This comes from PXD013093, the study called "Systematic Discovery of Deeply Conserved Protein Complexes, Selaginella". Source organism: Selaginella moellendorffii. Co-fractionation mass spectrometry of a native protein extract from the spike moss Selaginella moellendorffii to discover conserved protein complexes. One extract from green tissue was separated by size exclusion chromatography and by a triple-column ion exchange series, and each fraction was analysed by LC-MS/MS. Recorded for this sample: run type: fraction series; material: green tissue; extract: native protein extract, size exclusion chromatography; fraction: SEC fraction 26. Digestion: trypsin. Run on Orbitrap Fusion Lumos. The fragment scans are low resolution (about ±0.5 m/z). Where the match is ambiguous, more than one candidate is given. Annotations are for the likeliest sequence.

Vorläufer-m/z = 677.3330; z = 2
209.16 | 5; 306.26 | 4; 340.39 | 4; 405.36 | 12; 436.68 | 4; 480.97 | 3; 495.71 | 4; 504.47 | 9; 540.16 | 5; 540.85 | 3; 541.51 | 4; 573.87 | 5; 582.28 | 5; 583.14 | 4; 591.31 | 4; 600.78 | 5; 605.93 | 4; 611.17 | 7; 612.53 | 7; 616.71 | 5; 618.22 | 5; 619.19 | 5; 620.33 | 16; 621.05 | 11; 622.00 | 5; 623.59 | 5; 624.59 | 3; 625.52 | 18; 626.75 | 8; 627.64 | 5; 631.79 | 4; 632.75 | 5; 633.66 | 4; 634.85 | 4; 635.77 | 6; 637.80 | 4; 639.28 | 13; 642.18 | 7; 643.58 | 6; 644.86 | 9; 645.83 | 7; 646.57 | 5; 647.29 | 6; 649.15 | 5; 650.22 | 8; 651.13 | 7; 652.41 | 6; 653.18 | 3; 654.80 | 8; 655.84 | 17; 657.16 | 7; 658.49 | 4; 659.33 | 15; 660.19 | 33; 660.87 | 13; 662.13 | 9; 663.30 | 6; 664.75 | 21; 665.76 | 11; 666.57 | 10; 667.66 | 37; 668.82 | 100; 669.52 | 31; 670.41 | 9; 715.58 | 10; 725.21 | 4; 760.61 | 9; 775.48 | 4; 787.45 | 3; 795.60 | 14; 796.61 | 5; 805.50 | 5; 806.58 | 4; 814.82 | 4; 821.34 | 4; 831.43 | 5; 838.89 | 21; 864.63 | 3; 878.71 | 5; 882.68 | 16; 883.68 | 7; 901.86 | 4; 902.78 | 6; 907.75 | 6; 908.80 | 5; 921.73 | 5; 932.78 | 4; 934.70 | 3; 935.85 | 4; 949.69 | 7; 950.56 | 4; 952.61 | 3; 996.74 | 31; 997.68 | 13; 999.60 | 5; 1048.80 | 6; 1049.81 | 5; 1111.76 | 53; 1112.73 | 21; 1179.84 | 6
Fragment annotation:
- y3 +VMR, 405.36
- y4 +V, 504.47
- y5 +Y, 667.66
- y6 +Q, 795.60
- y7 +S, 882.68
- y8 +N, 996.74
- y9 +D, 1111.76
- b8, 949.69
- b9 +V, 1048.80
- b10 +M, 1179.84
- y7-H2O, 864.63
- b3-H2O, 340.39
- b5-H2O, 541.51
- precursor-H2O++, 668.82
- y6 isotope, 796.61
- y7 isotope, 883.68
- b8 isotope, 950.56
- y8 isotope, 997.68
- b9 isotope, 1049.81
- y9 isotope, 1112.73
Best match: NKDNSQYVVMR, very high
Modified residues: none
Molecular formula: C56H92N18O19S
Theoretical neutral mass: 1352.6507 Da
Matched intensity: 38%
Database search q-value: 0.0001
Observed mass: 1352.651 Da